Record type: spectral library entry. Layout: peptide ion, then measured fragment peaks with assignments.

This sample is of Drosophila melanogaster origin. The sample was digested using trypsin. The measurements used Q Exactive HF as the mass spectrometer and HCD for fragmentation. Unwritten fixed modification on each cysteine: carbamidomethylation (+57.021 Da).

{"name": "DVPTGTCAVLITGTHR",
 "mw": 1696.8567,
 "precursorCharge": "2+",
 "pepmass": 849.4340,
 "mz_array": [119.431, 119.441, 126.142, 126.214, 127.039, 129.102, 136.076, 136.605, 138.055, 143.450, 167.092, 171.113, 175.119, 185.978, 187.108, 197.423, 199.108, 248.436, 267.464, 292.140, 332.476, 343.709, 346.116, 357.175, 427.042, 427.118, 470.249, 571.296, 643.340, 684.377, 687.321, 693.857, 733.382, 736.778, 741.465, 742.381, 797.463, 896.529, 967.563, 1127.597, 1228.641, 1285.669, 1317.589, 1386.698, 1483.756, 1708.104, 1708.711],
 "intensity_array": [10, 10, 9, 11, 9, 11, 10, 9, 17, 8, 35, 13, 42, 12, 20, 10, 20, 9, 9, 13, 9, 10, 10, 18, 12, 9, 12, 67, 11, 56, 13, 11, 21, 13, 25, 100, 89, 60, 40, 67, 12, 40, 12, 13, 21, 41, 51],
 "ann": ["", "", "", "", "", "", "", "", "", "", "", "int(AV)", "y1", "", "a2", "", "int(PT)", "", "", "", "", "", "", "int(PTGT)", "", "", "y4", "y5", "y12²⁺", "y6", "", "y13²⁺", "y14-H2O²⁺", "", "", "y14²⁺", "y7", "y8", "y9", "b11", "b12", "b13", "", "b14", "y14", "", ""]}
Confidence: high

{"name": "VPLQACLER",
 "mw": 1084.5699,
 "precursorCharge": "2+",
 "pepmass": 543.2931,
 "mz_array": [76.673, 84.045, 84.081, 86.097, 101.071, 102.055, 110.072, 115.087, 116.071, 117.103, 120.056, 120.081, 126.160, 126.198, 129.102, 130.086, 136.076, 147.113, 158.092, 159.092, 169.134, 171.149, 172.109, 173.129, 175.119, 183.131, 183.149, 186.123, 187.109, 194.082, 197.129, 199.108, 199.180, 200.140, 201.123, 204.134, 211.108, 211.144, 215.113, 228.134, 232.141, 234.145, 242.150, 248.159, 249.098, 255.144, 260.197, 267.107, 272.171, 276.109, 277.093, 283.139, 294.118, 300.228, 304.162, 310.136, 310.209, 319.159, 339.204, 347.228, 368.251, 377.156, 379.686, 396.254, 405.150, 406.145, 418.240, 429.139, 478.238, 478.735, 484.764, 485.250, 493.758, 504.217, 510.750, 524.341, 526.231, 534.246, 534.750, 577.272, 581.304, 585.373, 648.315, 661.305, 680.371, 758.358, 759.344, 760.361, 776.372, 787.425, 788.439, 789.455, 791.408, 808.429, 818.414, 854.416, 858.472, 889.456, 891.467, 986.507],
 "intensity_array": [3, 19, 22, 77, 25, 3, 41, 3, 3, 13, 4, 21, 3, 3, 31, 10, 24, 22, 10, 4, 31, 6, 3, 3, 48, 4, 79, 3, 4, 3, 45, 4, 5, 3, 3, 17, 9, 40, 4, 21, 3, 3, 5, 3, 30, 4, 4, 3, 11, 5, 41, 4, 11, 5, 4, 4, 3, 3, 19, 5, 6, 4, 14, 3, 25, 4, 10, 3, 5, 6, 4, 11, 70, 4, 3, 13, 5, 3, 5, 20, 32, 14, 69, 3, 28, 5, 16, 5, 100, 11, 5, 4, 10, 17, 4, 3, 36, 71, 4, 21],
 "ann": ["", "Imm-E-H2O", "", "Imm-L/I", "Imm-Q", "Imm-E", "", "", "", "", "", "", "", "", "", "", "", "", "y1-NH3", "", "a2", "", "", "", "y1", "", "int(PL-CO)", "", "", "", "b2", "", "", "", "", "", "", "int(PL)", "", "", "", "", "int(LQ)", "", "", "", "", "", "", "", "", "", "", "", "y2", "", "b3", "", "int(PLQ)", "", "", "", "y6-H2O²⁺", "", "", "", "", "", "", "", "", "y8-NH3²⁺", "y8²⁺", "", "", "", "", "", "", "y4", "", "", "y5", "", "", "y6-H2O", "y6-NH3", "", "y6", "", "", "", "", "", "", "", "", "y7", "", "y8"]}
Confidence: high